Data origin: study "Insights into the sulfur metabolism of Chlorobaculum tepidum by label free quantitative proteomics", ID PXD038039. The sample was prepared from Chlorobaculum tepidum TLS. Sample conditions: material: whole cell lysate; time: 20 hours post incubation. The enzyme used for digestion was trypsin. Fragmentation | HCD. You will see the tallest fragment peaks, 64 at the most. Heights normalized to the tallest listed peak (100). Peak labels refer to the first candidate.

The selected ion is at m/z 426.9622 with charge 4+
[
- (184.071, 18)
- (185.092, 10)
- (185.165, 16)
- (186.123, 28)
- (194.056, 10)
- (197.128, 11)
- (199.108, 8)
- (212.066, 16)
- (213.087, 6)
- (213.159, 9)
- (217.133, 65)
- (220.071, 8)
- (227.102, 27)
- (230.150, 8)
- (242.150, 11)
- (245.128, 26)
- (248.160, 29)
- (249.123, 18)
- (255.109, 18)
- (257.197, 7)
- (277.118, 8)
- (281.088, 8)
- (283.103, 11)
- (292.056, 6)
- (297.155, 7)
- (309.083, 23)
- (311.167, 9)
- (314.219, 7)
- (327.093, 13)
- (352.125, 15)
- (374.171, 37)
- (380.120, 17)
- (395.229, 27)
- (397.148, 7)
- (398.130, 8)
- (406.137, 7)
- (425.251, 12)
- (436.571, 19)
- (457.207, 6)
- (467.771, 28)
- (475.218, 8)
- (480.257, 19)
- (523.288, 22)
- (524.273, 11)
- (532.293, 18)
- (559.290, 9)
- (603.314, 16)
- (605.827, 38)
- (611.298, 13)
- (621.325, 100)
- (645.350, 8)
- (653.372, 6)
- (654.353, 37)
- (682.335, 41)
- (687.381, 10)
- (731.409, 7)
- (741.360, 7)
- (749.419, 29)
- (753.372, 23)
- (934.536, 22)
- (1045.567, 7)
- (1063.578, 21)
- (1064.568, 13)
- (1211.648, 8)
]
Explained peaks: 248.160: y2 +TK, 395.229: y3 +F, 524.273: y4 +E, 621.325: y5 +P, 311.167: y5^2, 749.419: y6 +K, 934.536: y8 +GK, 467.771: y8^2, 1063.578: y9 +E, 532.293: y9^2, 605.827: y10^2 +F, 654.353: y11^2 +P, 436.571: y11^3, 283.103: b4, 398.130: b5 +D, 230.150: y2-H2O, 603.314: y5-H2O, 731.409: y6-H2O, 1045.567: y9-H2O, 523.288: y9-H2O^2, 645.350: y11-H2O^2, 380.120: b5-H2O, 255.109: a4, 185.092: int. DP-CO, 186.123: int. GK, 199.108: int. PE-CO, 212.066: int. N[-17.0265]GG, 213.087: int. DP, 217.133: int. PF-CO, 227.102: int. PE, 245.128: int. PF, 249.123: int. FT, 257.197: int. KK, 277.118: int. FE, 314.219: int. GKK, 327.093: int. N[-17.0265]GGD, 374.171: int. PFE, 475.218: int. PEFT, 559.290: int. PFEGK, 687.381: int. PFEGKK
Top candidate: AN[-17.0265]GGDPFEGKKPEFTK (confidence 0.70)